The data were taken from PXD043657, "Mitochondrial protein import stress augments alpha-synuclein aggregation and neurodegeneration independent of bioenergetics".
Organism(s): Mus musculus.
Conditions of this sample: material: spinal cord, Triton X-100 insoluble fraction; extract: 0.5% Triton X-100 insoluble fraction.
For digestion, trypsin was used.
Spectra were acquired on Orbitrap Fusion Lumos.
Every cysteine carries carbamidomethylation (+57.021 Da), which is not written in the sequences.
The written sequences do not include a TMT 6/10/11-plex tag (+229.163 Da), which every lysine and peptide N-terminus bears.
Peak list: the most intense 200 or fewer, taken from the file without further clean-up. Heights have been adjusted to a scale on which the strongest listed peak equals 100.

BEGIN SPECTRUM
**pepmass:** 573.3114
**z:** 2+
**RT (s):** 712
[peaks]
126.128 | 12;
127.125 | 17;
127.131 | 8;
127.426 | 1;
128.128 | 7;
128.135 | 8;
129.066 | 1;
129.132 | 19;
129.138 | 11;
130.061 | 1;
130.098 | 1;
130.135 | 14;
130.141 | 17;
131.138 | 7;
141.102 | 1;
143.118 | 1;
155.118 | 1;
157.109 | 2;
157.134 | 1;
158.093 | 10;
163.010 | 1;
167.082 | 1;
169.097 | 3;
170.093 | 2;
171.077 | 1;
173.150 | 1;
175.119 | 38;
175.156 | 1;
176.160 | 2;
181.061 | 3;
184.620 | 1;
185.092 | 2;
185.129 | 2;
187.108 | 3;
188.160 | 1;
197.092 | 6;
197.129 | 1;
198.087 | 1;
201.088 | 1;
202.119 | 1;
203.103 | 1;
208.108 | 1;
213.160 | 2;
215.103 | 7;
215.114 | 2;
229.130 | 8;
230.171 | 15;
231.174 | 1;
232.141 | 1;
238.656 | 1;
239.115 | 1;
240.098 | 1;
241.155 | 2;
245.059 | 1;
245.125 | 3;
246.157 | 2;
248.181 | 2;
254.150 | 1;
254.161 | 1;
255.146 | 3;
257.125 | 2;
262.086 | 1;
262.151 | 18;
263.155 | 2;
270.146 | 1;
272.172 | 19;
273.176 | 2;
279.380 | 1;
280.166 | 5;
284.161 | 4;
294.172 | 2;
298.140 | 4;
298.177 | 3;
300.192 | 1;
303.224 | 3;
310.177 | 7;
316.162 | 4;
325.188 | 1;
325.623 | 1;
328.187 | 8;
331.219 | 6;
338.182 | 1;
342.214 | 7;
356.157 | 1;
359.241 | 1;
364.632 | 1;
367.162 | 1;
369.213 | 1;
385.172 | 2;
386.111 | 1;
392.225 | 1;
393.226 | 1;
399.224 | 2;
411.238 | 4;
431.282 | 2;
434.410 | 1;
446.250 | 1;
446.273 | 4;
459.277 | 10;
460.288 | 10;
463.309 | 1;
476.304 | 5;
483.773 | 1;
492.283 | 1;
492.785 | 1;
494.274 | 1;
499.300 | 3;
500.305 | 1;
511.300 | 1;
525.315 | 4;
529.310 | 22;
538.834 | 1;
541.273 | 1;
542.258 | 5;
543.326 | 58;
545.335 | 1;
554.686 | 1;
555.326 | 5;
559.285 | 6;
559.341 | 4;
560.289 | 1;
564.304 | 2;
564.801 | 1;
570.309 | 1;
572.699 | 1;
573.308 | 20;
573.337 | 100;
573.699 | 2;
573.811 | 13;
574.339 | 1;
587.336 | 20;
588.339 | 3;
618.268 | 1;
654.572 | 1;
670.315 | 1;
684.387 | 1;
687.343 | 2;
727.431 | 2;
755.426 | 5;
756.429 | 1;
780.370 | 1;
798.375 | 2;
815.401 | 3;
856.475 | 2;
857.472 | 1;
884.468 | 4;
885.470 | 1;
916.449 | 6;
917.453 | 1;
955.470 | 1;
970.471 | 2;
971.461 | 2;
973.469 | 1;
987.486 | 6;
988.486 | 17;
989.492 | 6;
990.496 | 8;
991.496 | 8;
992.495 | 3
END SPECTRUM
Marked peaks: y1 +R (175.119) | y2 +S (262.151) | y5 +PAE (559.285) | y6 +Q (687.343) | y7 +Q (815.401) | b1 +T (331.219) | b2 +Q (459.277) | b3 +Q (587.336) | b4 +P (684.387) | b5 +A (755.426) | b6 +E (884.468) | y1-H2O (157.109) | y1-NH3 (158.093) | y2-NH3 (245.125) | y5-H2O (541.273) | y5-NH3 (542.258) | y6-NH3 (670.315) | y7-NH3 (798.375) | b3-NH3 (570.309) | a1 (303.224) | a2 (431.282) | a3 (559.341) | a5 (727.431) | a6 (856.475) | prec-H2O^2 (564.304) | prec^2 (573.308) | int PAE (298.140) | int PAES (385.172) | tag ion (230.171) | reporter ion (126.128) | reporter ion (127.125) | reporter ion (127.131) | reporter ion (128.128) | reporter ion (128.135) | reporter ion (129.132) | reporter ion (129.138) | reporter ion (130.135) | reporter ion (130.141) | reporter ion (131.138) | tag ion+i (231.174) | y2+i (263.155) | y5+i (560.289) | prec-H2O^2+i (564.801) | prec^2+i (573.811) | b3+i (588.339) | b5+i (756.429) | a6+i (857.472) | b6+i (885.470)
Match: TQQPAESR - secure, 99%
Mods: only the fixed ones | Molecular formula: C44[13C]4H81N14[15N]O17 | Calculated mass: 1144.6039 Da | Error: +3.8 ppm | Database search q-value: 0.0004 | Protein: Basement membrane-specific heparan sulfate proteoglycan core protein (Hspg2, Q05793) | Residues: 1094-1101 | Neutral mass: 1144.608 Da | Stretches of unproven order: none